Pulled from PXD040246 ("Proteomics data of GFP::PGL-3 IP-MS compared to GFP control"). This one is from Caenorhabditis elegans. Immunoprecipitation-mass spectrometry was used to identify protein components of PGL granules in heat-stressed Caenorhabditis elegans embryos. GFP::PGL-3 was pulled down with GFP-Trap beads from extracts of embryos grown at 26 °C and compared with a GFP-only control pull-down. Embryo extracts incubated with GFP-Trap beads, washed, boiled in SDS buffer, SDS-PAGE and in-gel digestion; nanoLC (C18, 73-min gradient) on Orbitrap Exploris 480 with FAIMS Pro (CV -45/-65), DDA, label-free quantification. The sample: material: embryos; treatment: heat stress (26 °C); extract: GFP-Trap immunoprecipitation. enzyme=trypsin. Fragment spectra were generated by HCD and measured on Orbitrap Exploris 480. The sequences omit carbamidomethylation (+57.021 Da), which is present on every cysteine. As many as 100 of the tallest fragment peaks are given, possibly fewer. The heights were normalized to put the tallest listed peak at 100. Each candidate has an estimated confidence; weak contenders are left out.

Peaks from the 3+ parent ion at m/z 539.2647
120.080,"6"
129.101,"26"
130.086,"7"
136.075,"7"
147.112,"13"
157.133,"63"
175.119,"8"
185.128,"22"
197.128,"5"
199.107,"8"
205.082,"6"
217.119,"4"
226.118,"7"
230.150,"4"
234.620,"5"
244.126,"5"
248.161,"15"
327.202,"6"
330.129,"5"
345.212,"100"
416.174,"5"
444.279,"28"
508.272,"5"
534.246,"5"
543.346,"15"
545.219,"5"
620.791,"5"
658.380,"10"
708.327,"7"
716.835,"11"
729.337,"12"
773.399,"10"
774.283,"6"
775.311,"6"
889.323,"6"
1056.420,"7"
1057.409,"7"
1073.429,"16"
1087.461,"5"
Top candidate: ALDKGDENDDVVPTK
Conf.: 0.99
Formula: C67H110N18O28; Calculated monoisotopic mass: 1614.7737 Da; Precursor error: -0.9 ppm; Share of listed intensity explained: 76%; Bonds covered: 9 of 14; Protein match: Prothymosin alpha (CELE_T24B8.3, Q22719); Precursor neutral mass: 1614.772 Da
Fragment annotation:
* 147.112 = y1
* 248.161 = y2
* 345.212 = y3
* 444.279 = y4
* 543.346 = y5
* 658.380 = y6
* 773.399 = y7
* 185.128 = b2
* 729.337 = b7
* 1073.429 = b10
* 129.101 = y1-H2O
* 130.086 = y1-NH3
* 230.150 = y2-H2O
* 327.202 = y3-H2O
* 157.133 = a2
* 197.128 = int VP
* 199.107 = int PT
* 244.126 = int DK
* 330.129 = int DDV
* 416.174 = int DKGD